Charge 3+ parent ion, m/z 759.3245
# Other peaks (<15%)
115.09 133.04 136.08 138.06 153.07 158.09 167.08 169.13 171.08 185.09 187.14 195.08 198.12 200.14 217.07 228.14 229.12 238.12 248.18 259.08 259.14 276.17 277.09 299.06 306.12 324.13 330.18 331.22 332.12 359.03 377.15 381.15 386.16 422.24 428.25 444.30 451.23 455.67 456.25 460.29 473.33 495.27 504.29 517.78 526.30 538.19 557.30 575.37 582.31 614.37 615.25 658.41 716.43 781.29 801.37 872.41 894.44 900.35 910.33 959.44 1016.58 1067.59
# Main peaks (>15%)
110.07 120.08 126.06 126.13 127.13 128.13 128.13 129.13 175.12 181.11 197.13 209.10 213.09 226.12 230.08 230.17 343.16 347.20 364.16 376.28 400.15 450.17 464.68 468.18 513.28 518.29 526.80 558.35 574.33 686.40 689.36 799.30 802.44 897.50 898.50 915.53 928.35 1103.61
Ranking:
  HADGSFS[Phospho]DEM[Oxidation]STILDNLATR (prob. 98%)
Molecular formula: C90H143N26O39PS; Calculated mass: 2274.9464 Da; Error: +2.3 ppm; Backbone bonds with an ion: 15 of 19; From protein: Pro-glucagon (Gcg, P55095); Observed mass: 2274.952 Da; Stretches of unproven order: H1-A2, S7-M10
Peak labels:
m/z 175.12: y(1)
m/z 276.17: y(2)
m/z 347.20: y(3)
m/z 460.29: y(4)
m/z 574.33: y(5)
m/z 689.36: y(6)
m/z 802.44: y(7)
m/z 915.53: y(8)
m/z 1016.58: y(9)
m/z 1103.61: y(10)
m/z 209.10: b(2)
m/z 324.13: b(3)
m/z 381.15: b(4)
m/z 468.18: b(5)
m/z 615.25: b(6)
m/z 158.09: y(1)-NH3
m/z 259.14: y(2)-NH3
m/z 330.18: y(3)-NH3
m/z 557.30: y(5)-NH3
m/z 898.50: y(8)-NH3
m/z 306.12: b(3)-H2O
m/z 450.17: b(5)-H2O
m/z 799.30: b(8)-H3PO4
m/z 400.15: b(8)-H3PO4 2+
m/z 928.35: b(9)-H3PO4
m/z 464.68: b(9)-H3PO4 2+
m/z 538.19: b(10)-H3PO4 2+
m/z 181.11: a(2)
m/z 200.14: int. NL-CO
m/z 228.14: int. NL
m/z 229.12: int. LD
m/z 230.08: int. DN
m/z 259.08: int. EM[Oxidation]-H2O
m/z 277.09: int. EM[Oxidation]
m/z 343.16: int. LDN
m/z 456.25: int. ILDN
m/z 110.07: H immonium
m/z 120.08: F immonium

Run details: The biological material was derived from Mus musculus. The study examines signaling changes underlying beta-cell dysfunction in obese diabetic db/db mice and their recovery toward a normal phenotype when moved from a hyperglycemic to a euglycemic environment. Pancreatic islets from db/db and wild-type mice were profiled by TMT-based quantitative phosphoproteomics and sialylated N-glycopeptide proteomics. Sample details: strain: C57BL/6J; material: pancreatic islets.